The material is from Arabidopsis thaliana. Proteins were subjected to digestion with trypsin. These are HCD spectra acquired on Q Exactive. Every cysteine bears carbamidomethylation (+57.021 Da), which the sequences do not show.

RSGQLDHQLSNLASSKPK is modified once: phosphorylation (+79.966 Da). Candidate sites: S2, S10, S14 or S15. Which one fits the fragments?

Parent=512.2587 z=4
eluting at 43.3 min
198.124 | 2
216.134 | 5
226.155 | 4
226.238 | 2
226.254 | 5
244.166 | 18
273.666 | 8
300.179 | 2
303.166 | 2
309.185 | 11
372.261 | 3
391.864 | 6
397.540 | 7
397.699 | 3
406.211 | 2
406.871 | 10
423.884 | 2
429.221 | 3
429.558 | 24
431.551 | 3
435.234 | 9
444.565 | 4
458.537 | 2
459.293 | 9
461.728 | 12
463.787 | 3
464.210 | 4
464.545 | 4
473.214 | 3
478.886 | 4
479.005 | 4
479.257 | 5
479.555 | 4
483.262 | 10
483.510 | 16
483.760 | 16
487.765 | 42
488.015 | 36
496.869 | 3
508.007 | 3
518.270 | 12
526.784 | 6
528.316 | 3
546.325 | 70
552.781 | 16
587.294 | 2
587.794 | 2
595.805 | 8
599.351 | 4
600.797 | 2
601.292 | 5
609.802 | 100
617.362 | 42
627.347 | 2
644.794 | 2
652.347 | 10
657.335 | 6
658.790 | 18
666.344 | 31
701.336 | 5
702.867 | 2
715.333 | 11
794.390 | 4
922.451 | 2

Position of the modification: S10. Written out: RSGQLDHQLS[+79.9663]NLASSKPK. S10 fits y5 at 546.325, y6 at 617.362 and b11^2 at 658.790; the alternative, S14, fails to. Ion evidence (y5 at 546.325, y6 at 617.362 and b11^2 at 658.790) fits S10, not S15. b8^2 at 461.728, b9^2 at 518.270 and b6 at 657.335 can be explained by S10 but not by S2.

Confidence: very strong
Interpreted peaks: 198.124 (int. SK-H2O), 216.134 (int. SK), 226.155 (y2-H2O), 244.166 (y2), 273.666 (y5^2), 300.179 (y6-H2O^2), 303.166 (int. SSK), 309.185 (y6^2), 372.261 (y3), 397.699 (b7^2), 429.221 (b4), 459.293 (y4), 461.728 (b8^2), 487.765 (prec-H3PO4^4), 488.015 (prec-H3PO4^4 isotope), 508.007 (prec-NH3^4), 518.270 (b9^2), 528.316 (y5-H2O), 546.325 (y5), 552.781 (b10-H3PO4^2), 599.351 (y6-H2O), 609.802 (b11-H3PO4^2), 617.362 (y6), 657.335 (b6), 658.790 (b11^2), 666.344 (b12-H3PO4^2), 715.333 (b12^2), 794.390 (b7), 922.451 (b8)